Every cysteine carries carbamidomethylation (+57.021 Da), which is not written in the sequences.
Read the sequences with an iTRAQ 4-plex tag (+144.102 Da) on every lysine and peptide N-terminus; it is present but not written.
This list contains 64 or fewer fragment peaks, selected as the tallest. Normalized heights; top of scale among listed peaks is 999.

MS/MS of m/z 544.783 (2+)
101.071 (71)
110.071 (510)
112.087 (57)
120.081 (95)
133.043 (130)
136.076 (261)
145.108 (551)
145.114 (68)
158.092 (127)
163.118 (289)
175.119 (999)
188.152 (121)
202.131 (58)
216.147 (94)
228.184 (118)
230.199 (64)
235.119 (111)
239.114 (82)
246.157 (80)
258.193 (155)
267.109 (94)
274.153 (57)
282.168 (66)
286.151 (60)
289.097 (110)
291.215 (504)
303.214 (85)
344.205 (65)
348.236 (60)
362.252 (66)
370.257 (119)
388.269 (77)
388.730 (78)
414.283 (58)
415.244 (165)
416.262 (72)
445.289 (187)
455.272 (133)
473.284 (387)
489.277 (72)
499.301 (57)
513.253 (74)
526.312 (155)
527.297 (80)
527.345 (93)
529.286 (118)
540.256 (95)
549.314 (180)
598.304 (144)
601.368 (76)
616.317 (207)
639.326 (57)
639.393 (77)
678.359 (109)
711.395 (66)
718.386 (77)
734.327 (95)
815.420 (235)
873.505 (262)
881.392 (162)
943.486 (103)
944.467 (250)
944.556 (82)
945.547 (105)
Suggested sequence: EHEVFQR
Probability correct: 0.98
Bond coverage: 5 of 6 | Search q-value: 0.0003 | Protein match: DnaJ homolog subfamily A member 2 (Dnaja2, Q9QYJ0) | Protein's organism: Mus musculus | Residues whose order the peaks leave open: F5-Q6
Peak annotations:
101.071 (71) imm(Q)
110.071 (510) imm(H)
112.087 (57) imm(R-NH3)
120.081 (95) imm(F)
133.043 (130) unassigned
136.076 (261) unassigned
145.108 (551) unassigned
145.114 (68) unassigned
158.092 (127) y(1)-NH3
163.118 (289) unassigned
175.119 (999) y(1)
188.152 (121) unassigned
202.131 (58) unassigned
216.147 (94) unassigned
228.184 (118) unassigned
230.199 (64) unassigned
235.119 (111) unassigned
239.114 (82) unassigned
246.157 (80) a(1)
258.193 (155) unassigned
267.109 (94) unassigned
274.153 (57) b(1)
282.168 (66) unassigned
286.151 (60) y(2)-NH3
289.097 (110) unassigned
291.215 (504) unassigned
303.214 (85) unassigned
344.205 (65) unassigned
348.236 (60) unassigned
362.252 (66) unassigned
370.257 (119) unassigned
388.269 (77) unassigned
388.730 (78) unassigned
414.283 (58) unassigned
415.244 (165) unassigned
416.262 (72) unassigned
445.289 (187) unassigned
455.272 (133) unassigned
473.284 (387) unassigned
489.277 (72) unassigned
499.301 (57) unassigned
513.253 (74) unassigned
526.312 (155) unassigned
527.297 (80) unassigned
527.345 (93) unassigned
529.286 (118) unassigned
540.256 (95) b(3)
549.314 (180) y(4)
598.304 (144) unassigned
601.368 (76) unassigned
616.317 (207) unassigned
639.326 (57) b(4)
639.393 (77) unassigned
678.359 (109) y(5)
711.395 (66) unassigned
718.386 (77) unassigned
734.327 (95) unassigned
815.420 (235) y(6)
873.505 (262) unassigned
881.392 (162) unassigned
943.486 (103) unassigned
944.467 (250) unassigned
944.556 (82) unassigned
945.547 (105) unassigned

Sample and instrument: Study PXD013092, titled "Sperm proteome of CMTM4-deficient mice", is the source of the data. The analysed material came from Mus musculus. Sample details: material: sperm; itraq mix: Cmtm4 knockout and wild type. The digesting enzyme was trypsin. These spectra were measured on Q Exactive.